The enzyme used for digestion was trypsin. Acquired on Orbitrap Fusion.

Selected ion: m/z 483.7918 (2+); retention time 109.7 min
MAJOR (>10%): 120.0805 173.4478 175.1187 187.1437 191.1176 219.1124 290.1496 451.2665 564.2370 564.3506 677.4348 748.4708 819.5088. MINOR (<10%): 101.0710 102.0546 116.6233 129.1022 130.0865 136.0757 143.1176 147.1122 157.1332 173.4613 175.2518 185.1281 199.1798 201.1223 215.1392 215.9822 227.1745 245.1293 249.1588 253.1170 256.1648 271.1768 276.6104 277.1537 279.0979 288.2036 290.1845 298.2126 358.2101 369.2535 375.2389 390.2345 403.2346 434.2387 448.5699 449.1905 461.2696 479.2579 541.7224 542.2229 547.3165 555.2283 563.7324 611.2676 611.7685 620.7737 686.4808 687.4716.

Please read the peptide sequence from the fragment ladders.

The precursor is at m/z 483.7918, its charge is 2+, and its neutral mass is 965.569 Da.

y ions, from the C-terminus, starting at water plus a proton (19.018):
y1 175.1187: +156.1009 = R
y2 288.2036: +113.0849 = L/I
y3 451.2665: +163.0629 = Y
y4 564.3506: +113.0841 = L/I
y5 677.4348: +113.0842 = L/I
y6 748.4708: +71.0360 = A
y7 819.5088: +71.0380 = A
Last y ion to MH+: 147.07 = F

b ladder, starting at 1.007 for a proton, read from the N-terminus:
b2 219.1124: +218.1051 = a gap that could be A + F
b3 290.1496: +71.0372 = A
b4 403.2346: +113.0850 = L/I

Matched to FAALLYIR, 965.570 Da calc. Caveat: nothing in these steps tells L from I.

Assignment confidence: 99%
Identified fragments: {"120.0805": "imm(F)", "136.0757": "imm(Y)", "157.1332": "int(AL-CO)", "175.1187": "y1", "185.1281": "int(AL)", "191.1176": "a2", "199.1798": "int(LL-CO)", "219.1124": "b2", "227.1745": "int(LL)", "249.1588": "int(LY-CO)", "256.1648": "int(AAL)", "271.1768": "y2-NH3", "277.1537": "int(LY)", "288.2036": "y2", "290.1496": "b3", "298.2126": "int(ALL)", "375.2389": "a4", "403.2346": "b4", "434.2387": "y3-NH3", "451.2665": "y3", "564.3506": "y4", "677.4348": "y5", "748.4708": "y6", "819.5088": "y7"}